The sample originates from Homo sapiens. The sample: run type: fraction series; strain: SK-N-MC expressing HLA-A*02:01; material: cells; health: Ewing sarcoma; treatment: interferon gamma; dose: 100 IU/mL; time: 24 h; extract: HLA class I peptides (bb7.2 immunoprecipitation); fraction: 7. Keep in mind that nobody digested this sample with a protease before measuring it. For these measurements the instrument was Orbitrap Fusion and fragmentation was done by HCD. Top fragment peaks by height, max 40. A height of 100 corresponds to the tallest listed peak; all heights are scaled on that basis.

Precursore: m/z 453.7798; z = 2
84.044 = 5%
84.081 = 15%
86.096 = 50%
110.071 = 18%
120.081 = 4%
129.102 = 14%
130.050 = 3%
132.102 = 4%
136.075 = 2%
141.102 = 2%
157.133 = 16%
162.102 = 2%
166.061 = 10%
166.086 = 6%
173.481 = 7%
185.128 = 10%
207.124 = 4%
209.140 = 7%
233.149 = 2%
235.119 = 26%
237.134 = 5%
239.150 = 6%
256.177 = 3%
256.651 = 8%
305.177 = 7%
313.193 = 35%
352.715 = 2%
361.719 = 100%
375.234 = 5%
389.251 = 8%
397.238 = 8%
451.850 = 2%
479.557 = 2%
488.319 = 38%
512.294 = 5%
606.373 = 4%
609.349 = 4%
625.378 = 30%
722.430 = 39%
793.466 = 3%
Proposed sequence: LAPHVRTL, probability 99%
Formula: C41H71N13O10
Error: +0.4 ppm
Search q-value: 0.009
Protein's organism: Homo sapiens
Measured neutral mass: 905.545 Da
Order taken from the database: none
Peak annotations: imm(L/I) = 86.10, imm(H) = 110.07, y1 = 132.10, a2 = 157.13, b2 = 185.13, internal PH-CO = 207.12, internal HV-CO = 209.14, y2 = 233.15, internal PH = 235.12, internal HV = 237.13, internal VR = 256.18, y5²⁺ = 313.19, y6-H2O²⁺ = 352.72, y6²⁺ = 361.72, y3 = 389.25, y7²⁺ = 397.24, y4 = 488.32, y5 = 625.38, y6 = 722.43, y7 = 793.47